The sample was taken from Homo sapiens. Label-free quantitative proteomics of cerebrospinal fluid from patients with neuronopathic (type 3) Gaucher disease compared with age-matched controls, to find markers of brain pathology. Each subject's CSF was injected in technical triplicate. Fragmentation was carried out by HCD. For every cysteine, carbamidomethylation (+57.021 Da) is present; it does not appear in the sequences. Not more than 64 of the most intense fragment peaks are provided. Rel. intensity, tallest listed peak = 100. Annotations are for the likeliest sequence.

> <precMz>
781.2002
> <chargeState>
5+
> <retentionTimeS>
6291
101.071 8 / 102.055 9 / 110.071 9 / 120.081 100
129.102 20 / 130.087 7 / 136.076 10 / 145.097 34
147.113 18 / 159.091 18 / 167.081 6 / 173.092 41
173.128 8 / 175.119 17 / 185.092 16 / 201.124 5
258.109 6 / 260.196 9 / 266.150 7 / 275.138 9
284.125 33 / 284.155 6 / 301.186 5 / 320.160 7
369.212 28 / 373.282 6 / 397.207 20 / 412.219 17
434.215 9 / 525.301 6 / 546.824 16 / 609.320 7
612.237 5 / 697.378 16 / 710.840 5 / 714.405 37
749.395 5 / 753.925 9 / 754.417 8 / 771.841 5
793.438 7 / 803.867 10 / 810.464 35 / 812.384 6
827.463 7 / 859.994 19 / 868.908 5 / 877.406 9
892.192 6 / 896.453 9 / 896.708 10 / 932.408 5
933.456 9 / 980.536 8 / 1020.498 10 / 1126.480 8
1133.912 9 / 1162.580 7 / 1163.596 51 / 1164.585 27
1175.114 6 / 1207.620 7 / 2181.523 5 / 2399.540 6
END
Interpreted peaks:
y1 +K 147.113
y2 +L 260.196
y3 +I 373.282
y6 +PED 714.405
y9++ +HKI 546.824
y11++ +WD 697.378
y12++ +L 753.925
y13++ +I 810.464
y14++ +V 859.994
b2 +TA 173.092
b3 +F 320.160
y1-H2O 129.102
y1-NH3 130.087
a2 145.097
PS-H2O internal 167.081
PS internal 185.092
QE internal 258.109
PSVQ internal 412.219
PSVQI internal 525.301
immonium Q 101.071
immonium E 102.055
immonium H 110.071
immonium F 120.081
immonium W 159.091
Potential peptides:
  TAFPSVQINTEEHVDAADQEVILWDHKIPEDILK at M+1	0.90
Theoretical neutral mass: 3899.9581 Da
Intensity explained: 53%
Bond coverage: 11 of 33
Protein: Golgi-resident adenosine 3',5'-bisphosphate 3'-phosphatase (BPNT2, Q9NX62)
Protein's organism: Homo sapiens
Measured neutral mass: 3900.965 Da (M+1 peak)
Order taken from the database: T1-A2, P4-E20, W24-D25, H26-I28, P29-D31